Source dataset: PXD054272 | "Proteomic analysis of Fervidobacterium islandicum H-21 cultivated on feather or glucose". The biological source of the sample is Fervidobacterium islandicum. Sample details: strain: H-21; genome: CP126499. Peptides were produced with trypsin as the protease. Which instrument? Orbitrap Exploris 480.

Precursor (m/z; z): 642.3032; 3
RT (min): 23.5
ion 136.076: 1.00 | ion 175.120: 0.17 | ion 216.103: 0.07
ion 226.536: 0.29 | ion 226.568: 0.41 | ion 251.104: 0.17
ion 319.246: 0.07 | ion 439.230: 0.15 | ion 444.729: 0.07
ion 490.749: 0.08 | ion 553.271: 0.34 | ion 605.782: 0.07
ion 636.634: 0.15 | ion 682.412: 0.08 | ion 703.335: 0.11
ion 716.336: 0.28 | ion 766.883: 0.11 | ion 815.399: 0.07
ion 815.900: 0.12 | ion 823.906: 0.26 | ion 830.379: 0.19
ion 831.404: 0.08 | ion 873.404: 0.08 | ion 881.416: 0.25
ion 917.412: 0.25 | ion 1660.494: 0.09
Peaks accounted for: 175.12 (y1), 439.23 (y3), 553.27 (y4), 716.34 (y5), 830.38 (y6), 917.41 (y7), 766.88 (y12++), 823.91 (y13++), 881.42 (y14++), 815.40 (y13-NH3++), 251.10 (a2), 136.08 (imm. Y), 815.90 (y13-NH3++ 13C)
Top hit: YDNKRAPYSNYNYTR 99%
Modified residues: none; Share of listed intensity explained: 67%; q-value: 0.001; Source protein: S8 family serine peptidase (NA23_05775, A0AAI8CLQ9); Residues: 307-321; Species: Fervidobacterium islandicum; Neutral mass: 1923.888 Da